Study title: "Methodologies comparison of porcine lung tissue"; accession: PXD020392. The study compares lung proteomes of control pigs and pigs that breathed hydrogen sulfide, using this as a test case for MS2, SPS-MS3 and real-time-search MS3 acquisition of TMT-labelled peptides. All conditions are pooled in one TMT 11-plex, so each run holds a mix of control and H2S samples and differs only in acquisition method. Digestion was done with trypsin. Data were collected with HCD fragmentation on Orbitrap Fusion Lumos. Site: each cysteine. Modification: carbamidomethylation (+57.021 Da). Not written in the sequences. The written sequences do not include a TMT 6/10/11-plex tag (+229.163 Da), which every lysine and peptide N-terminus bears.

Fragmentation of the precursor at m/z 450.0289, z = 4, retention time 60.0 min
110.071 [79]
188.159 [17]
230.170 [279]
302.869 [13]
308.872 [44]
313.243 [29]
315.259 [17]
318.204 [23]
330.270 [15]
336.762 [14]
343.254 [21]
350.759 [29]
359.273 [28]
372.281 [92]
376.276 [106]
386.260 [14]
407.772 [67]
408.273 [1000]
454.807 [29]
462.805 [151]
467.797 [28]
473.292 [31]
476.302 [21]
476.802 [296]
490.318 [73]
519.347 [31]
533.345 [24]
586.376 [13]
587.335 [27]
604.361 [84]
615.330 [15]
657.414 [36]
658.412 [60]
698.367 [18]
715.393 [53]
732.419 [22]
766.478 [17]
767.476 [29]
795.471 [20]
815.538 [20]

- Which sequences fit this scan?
  IKDHLQNNK
Match confidence: very high, 99%

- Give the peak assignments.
  - b3(2+), 408.273
- b4(2+), 476.802
- cleaved tag, 230.170
- y1, 376.276
- y3, 604.361
- immonium H, 110.071
- y2, 490.318
- y4-NH3, 715.393
- y2-NH3, 473.292
- b2(2+), 350.759
- b4-H2O(2+), 467.797
- y3-NH3, 587.335
- b5(2+), 533.345
- b4(3+), 318.204
- y4, 732.419
- b1, 343.254
- b3, 815.538
- a1, 315.259

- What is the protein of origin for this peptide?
  Nucleolar RNA helicase 2 (DDX21, A0A8D1LWS8), residues 320 to 328.

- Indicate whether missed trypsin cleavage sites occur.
  No cut occurred after K2, so the count is 1.